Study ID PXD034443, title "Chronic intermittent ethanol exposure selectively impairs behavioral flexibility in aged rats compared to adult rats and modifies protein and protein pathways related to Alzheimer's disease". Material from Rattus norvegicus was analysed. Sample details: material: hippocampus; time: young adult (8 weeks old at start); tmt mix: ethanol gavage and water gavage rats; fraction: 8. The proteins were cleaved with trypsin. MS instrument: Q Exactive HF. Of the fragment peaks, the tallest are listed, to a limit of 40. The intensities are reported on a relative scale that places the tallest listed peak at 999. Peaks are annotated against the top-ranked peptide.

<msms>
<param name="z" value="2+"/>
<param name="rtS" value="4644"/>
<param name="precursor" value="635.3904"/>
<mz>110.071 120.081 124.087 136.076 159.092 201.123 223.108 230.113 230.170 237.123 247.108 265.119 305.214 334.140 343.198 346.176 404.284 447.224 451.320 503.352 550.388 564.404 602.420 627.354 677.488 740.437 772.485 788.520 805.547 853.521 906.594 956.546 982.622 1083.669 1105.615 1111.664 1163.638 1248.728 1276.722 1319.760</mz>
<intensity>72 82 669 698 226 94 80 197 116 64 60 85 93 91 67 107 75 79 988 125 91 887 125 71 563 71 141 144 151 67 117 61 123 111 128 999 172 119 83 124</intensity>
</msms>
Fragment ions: immonium Y at 136.076 | b2 at 201.123 | int. TQ at 230.113 | int. YT-CO at 237.123 | int. YT-H2O at 247.108 | int. YT at 265.119 | intact tag at 305.214 | int. TQL at 343.198 | b3-H2O at 346.176 | b4-H2O at 447.224 | y1 at 451.320 | y2 at 564.404 | y3 at 677.488 | y4-NH3 at 788.520 | y4 at 805.547 | y5 at 906.594
Assignment: LSYTQLLK[TMTpro]
Probability: 99%
Modifications: a TMTpro tag on K8; Monoisotopic mass: 1268.7665 Da; Precursor mass error: -0.2 ppm; Matched intensity: 52%; Bonds covered: 6 of 7; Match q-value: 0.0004; Protein match: Plectin (Plec, P30427); Residues: 3995-4002; Organism: Rattus norvegicus; Observed mass: 1268.766 Da